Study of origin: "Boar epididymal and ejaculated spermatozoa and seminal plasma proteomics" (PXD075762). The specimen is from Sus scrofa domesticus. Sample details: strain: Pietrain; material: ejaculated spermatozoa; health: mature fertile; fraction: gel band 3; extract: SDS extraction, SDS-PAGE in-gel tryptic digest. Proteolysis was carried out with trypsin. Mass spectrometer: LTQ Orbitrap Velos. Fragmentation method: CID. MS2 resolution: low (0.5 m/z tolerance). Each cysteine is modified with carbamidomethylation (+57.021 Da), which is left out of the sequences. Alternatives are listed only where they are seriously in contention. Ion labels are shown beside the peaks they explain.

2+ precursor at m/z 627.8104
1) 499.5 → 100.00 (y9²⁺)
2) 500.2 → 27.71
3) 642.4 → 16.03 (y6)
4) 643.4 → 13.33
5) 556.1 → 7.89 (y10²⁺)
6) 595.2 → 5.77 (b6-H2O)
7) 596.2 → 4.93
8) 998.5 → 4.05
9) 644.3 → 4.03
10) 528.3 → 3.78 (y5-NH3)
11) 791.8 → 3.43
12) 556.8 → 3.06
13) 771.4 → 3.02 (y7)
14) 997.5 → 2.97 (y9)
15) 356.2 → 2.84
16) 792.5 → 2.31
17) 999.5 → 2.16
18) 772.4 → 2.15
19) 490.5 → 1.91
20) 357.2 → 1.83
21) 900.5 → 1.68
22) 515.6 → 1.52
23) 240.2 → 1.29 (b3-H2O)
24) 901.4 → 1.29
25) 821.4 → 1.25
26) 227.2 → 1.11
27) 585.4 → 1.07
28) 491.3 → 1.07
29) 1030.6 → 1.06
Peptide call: GSLPEEPPAMAR
Confidence in the match: 0.90
PTMs: none
Molecular formula: C53H87N15O18S
Calculated mass: 1253.6074 Da
Mass error: -0.9 ppm
Matched intensity: 63%